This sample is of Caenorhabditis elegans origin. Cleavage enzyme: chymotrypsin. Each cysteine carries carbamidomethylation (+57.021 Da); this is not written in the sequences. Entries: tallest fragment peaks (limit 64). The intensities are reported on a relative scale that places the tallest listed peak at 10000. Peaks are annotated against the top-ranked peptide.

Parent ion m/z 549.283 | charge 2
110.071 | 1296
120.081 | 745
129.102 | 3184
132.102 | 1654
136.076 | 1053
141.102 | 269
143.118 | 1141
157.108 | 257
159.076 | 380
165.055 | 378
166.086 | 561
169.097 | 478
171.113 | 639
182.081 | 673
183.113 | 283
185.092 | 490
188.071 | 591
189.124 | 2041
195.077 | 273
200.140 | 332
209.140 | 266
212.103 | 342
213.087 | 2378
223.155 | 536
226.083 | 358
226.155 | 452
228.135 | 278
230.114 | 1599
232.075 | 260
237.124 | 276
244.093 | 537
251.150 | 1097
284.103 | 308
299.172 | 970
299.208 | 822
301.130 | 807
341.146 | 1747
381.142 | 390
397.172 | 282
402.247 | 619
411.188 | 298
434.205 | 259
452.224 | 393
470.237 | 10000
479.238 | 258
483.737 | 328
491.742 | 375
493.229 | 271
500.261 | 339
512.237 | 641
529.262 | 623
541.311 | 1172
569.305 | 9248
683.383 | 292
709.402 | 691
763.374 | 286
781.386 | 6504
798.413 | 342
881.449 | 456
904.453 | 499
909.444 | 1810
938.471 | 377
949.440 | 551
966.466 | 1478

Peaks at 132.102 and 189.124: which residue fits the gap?
A residue mass of 57.021, that of glycine (G), matches the observed gap of 57.022.

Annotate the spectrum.
y1 = 132.102 | y2-H2O = 171.113 | internal PD-CO = 185.092 | y2 = 189.124 | internal PD = 213.087 | internal DQ = 244.093 | y3-H2O = 299.172 | internal PDQ = 341.146 | b4-H2O = 452.224 | b4 = 470.237 | b9²⁺ = 483.737 | y5-NH3 = 512.237 | y5 = 529.262 | a5 = 541.311 | b5 = 569.305 | b7-H2O = 763.374 | b7 = 781.386 | a8 = 881.449 | b8 = 909.444 | a9 = 938.471 | b9-NH3 = 949.440 | b9 = 966.466

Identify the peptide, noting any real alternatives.
RPTDVPDQGL
Match confidence: very high, 99%

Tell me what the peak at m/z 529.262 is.
Ion: y5. m/z: 529.262. Corresponds to the last 5 residues (PDQGL), charge 1+.

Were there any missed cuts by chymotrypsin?
None present.

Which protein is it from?
Serine/threonine-protein phosphatase PP1-beta (gsp-2, P48727), residues 190 to 199.

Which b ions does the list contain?
b4, b5, b7, b8 and b9.